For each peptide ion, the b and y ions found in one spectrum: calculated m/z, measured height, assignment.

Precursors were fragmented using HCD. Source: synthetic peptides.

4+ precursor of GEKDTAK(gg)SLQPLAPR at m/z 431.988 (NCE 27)
136.589	20	y2^2+
175.119	90	y1
187.071	50	b2
272.172	240	y2
277.176	420	y5^2+
301.643	20	b6^2+
311.154	10	b8^3+
315.166	20	b3
343.209	659	y3
348.849	10	b9^3+
391.535	10	b10^3+
422.712	60	b7^2+
430.193	40	b4
456.293	260	y4
466.228	90	b8^2+
485.260	20	b13^3+
522.770	150	b9^2+
531.241	60	b5
553.346	999	y5
562.333	20	y9^2+
586.799	170	b10^2+
602.278	130	b6
635.325	30	b11^2+
681.404	10	y6
844.416	90	b7
931.448	40	b8
1044.532	20	b9

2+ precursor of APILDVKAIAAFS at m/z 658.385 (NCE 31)
106.050	90	y1
169.097	709	b2
253.118	999	y2
282.181	599	b3
324.155	50	y3
395.193	50	y4
395.265	260	b4
404.750	30	b8^2+
461.292	40	b9^2+
496.811	240	b10^2+
508.277	20	y5
510.292	300	b5
532.329	170	b11^2+
605.863	50	b12^2+
609.361	370	b6
622.866	160	y12^2+
707.409	120	y7
737.456	130	b7
806.477	150	y8
808.493	280	b8
992.614	370	b10
1034.588	360	y10
1063.651	679	b11
1147.672	130	y11
1210.719	30	b12

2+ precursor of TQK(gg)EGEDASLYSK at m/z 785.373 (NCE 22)
147.113	40	y1
230.114	290	b2
234.145	220	y2
397.208	220	y3
472.251	390	b3
510.292	70	y4
597.324	120	y5
601.294	230	b4
658.315	30	b5
668.361	130	y6
668.804	20	b11^2+
670.820	999	y11^2+
734.849	100	y12^2+
783.388	170	y7
787.358	80	b6
902.385	80	b7
912.431	50	y8
969.452	490	y9
973.422	70	b8
1060.454	40	b9
1098.495	500	y10
1173.538	130	b10
1336.602	140	b11
1340.633	450	y11
1423.634	20	b12